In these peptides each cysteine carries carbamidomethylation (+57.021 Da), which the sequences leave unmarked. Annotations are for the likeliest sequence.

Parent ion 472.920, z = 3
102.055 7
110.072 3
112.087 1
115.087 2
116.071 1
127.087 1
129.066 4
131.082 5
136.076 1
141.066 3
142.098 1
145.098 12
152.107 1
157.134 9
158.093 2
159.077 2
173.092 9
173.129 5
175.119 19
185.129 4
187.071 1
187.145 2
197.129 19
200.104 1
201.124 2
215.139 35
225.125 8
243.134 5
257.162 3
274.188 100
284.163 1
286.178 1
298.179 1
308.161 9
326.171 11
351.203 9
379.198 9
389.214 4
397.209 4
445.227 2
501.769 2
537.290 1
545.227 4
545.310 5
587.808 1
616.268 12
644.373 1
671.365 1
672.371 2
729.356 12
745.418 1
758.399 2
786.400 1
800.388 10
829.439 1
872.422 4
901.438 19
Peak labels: 274.188: y2, 215.139: a2, 175.119: y1, 145.098: internal TA-CO, 326.171: b3-H2O, 157.134: internal AL-CO, 173.092: internal TA, 225.125: b2-H2O, 102.055: a1, 243.134: b2, 131.082: internal GT-CO, 129.066: internal AG, 185.129: internal AL, 397.209: b4-H2O, 872.422: y8-NH3, 389.214: y3, 257.162: y2-NH3, 141.066: internal GT-H2O, 158.093: y1-NH3, 159.077: internal GT, 445.227: y8 2+, 501.769: y9 2+, 112.087: imm. R-NH3, 587.808: y11 2+, 286.178: internal LTA, 537.290: y10 2+
Leading candidate: ELTALAGTRDDVR
How sure: 0.99
Also possible: none found
Mods: none | Molecular formula: C58H101N19O22 | Share of listed intensity explained: 65% | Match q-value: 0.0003 | Residues the ladder does not order: E1-L2, A6-D10

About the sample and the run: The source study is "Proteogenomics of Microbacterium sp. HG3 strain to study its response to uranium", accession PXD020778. The biological material was derived from Microbacterium sp. Recorded for this sample: strain: HG3. Digestion protease: trypsin. MS/MS acquired on Q Exactive HF.